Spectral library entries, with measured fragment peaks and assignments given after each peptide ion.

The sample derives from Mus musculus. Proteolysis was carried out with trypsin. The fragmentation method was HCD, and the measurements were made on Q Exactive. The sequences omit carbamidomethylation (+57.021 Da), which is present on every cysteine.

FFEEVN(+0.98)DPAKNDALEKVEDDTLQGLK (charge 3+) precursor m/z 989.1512
205.097 23
238.118 17
240.133 23
246.183 15
251.103 90
259.092 23 int. EE
267.148 100 a2
277.117 22 int. FE
295.144 69 b2
297.192 16 int. PAK
302.875 81
317.218 30 y3
323.209 14
339.166 22
412.018 19
412.051 17
424.184 24 b3
427.267 17 y4-18
445.272 18 y4
492.244 26
500.114 15
553.226 21 b4
600.348 32
652.301 17 b5
659.409 26 y6
686.833 21
686.891 28
774.435 21 y7
839.427 21
858.925 21
921.777 25
924.914 21
940.133 26
965.970 17 b17-17^2
1000.484 27 y9-18
1018.506 66 y9
1034.541 20
1042.549 81 y19^2
1042.656 18
1045.080 18
1117.570 58 y10
1148.565 21 y21-18^2
1157.577 40 y21^2
1207.129 26
1245.665 46 y11
1257.711 24
1327.135 17 y24-18^2
1336.150 22 y24^2
1357.667 26 y12-17
1385.739 21
1386.736 26
1487.787 21 y13
1589.529 17
1661.770 22
1719.774 18
2062.884 23
Estimated confidence: 0.90
Competing matches: FFEEVNDPAKNDALEKVEDDTLQGLK with an M+1 precursor (0.05)